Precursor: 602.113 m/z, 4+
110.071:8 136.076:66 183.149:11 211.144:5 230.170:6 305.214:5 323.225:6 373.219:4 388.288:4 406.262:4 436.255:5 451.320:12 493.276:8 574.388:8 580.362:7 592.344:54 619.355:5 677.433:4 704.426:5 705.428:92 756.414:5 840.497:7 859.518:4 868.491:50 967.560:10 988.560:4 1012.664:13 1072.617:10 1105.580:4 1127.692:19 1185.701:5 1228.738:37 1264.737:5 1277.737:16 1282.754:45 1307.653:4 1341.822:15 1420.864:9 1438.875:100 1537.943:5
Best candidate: [+304.2071]-MGVIYVPLTDK[+304.2071]EK[+304.2071] (99%)
Theoretical neutral mass: 2404.4221 Da; Share of listed intensity explained: 79%; Bonds covered: 12 of 12; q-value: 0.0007; From protein: Protein-L-isoaspartate(D-aspartate) O-methyltransferase (Pcmt1, P22062); Organism: Rattus norvegicus; Precursor neutral mass: 2404.423 Da
Fragment ions:
451.32 y1
580.36 y2
1012.66 y3
1127.69 y4
1228.74 y5
1341.82 y6
1438.88 y7
1537.94 y8
436.26 b1
493.28 b2
592.34 b3
705.43 b4
868.49 b5
967.56 b6
1420.86 y7-H2O
677.43 a4
840.50 a5
183.15 internal PL-CO
211.14 internal PL
859.52 internal PLTDK[+304.2071]
988.56 internal PLTDK[+304.2071]E
136.08 Y immonium
305.21 tag ion

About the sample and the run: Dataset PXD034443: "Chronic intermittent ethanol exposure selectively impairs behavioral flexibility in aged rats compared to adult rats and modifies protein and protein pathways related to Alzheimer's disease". Source species: Rattus norvegicus. Sample details: material: hippocampus; time: young adult (8 weeks old at start); tmt mix: ethanol gavage and water gavage rats; fraction: 18. Enzymatic digestion was performed using trypsin. Instrument = Q Exactive HF.